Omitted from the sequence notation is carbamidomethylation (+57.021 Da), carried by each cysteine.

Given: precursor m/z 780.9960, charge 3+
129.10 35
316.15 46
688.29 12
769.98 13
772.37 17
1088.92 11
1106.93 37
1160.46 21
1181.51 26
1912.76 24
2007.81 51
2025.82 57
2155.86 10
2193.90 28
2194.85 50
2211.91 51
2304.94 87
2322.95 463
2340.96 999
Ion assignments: {"316.15": "y3", "688.29": "b8", "1106.93": "y23^2", "1160.46": "b12", "1181.51": "y12", "1912.76": "y19", "2007.81": "b21-H2O", "2025.82": "b21", "2155.86": "y22", "2193.90": "b23", "2194.85": "y23-H2O", "2340.96": "prec"}
Leading candidate: KGAGDGSDEEVDGKADGAEAKPAE with a calcium ion in place of two protons (+37.947 Da) (unlocalised)
How sure: about even, 40%
Observed mass: 2339.966 Da

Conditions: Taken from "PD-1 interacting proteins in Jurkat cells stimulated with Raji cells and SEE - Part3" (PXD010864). The origin of the sample is Homo sapiens. The sample: strain: Jurkat T cells with Raji B cells; material: cell lysate; extract: Strep-Tactin affinity purification of PD-1 complexes. Protease used: trypsin. MS used: Orbitrap Fusion Lumos. Fragments with a clear isotope pattern were recalculated as singly charged ions.